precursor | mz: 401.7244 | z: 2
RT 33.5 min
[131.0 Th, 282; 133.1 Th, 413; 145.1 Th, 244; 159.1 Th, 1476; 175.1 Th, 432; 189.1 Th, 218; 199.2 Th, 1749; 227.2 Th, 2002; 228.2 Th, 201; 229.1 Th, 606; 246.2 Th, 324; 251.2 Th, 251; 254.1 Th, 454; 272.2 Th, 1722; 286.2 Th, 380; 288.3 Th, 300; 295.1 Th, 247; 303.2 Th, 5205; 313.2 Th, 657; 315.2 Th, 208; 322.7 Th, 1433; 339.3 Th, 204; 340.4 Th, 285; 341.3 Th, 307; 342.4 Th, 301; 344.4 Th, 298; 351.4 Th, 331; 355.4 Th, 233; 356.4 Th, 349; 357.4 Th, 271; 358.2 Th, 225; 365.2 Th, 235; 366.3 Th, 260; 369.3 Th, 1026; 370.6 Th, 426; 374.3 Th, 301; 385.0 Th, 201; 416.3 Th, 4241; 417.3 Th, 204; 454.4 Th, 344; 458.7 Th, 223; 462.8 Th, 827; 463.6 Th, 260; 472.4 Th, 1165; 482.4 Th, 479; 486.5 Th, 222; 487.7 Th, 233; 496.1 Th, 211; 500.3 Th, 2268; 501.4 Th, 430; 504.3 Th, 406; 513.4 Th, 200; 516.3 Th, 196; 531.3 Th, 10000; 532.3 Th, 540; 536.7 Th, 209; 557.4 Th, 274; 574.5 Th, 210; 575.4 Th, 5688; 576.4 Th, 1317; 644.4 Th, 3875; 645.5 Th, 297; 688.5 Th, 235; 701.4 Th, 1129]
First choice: TPTSLQR
Est. probability: 0.60
Other contenders: other (0.40)
What each peak is: 175.1 y1, 303.2 y2, 416.3 y3, 701.4 y6, 199.2 b2, 500.3 b5, 286.2 y2-NH3, 369.3 b4-H2O, 482.4 b5-H2O, 272.2 a3, 417.3 y3 M+1, 501.4 b5 M+1

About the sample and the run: The sample comes from Saccharomyces cerevisiae. Experimental condition: material: cells; treatment: DSSO crosslinking 2.5 mM; extract: GFP-Trap pull-down. Proteins were proteolysed with trypsin. Instrument and fragmentation method: LTQ Orbitrap Velos, CID. Fragment masses are of low resolution, good to about 0.5 m/z.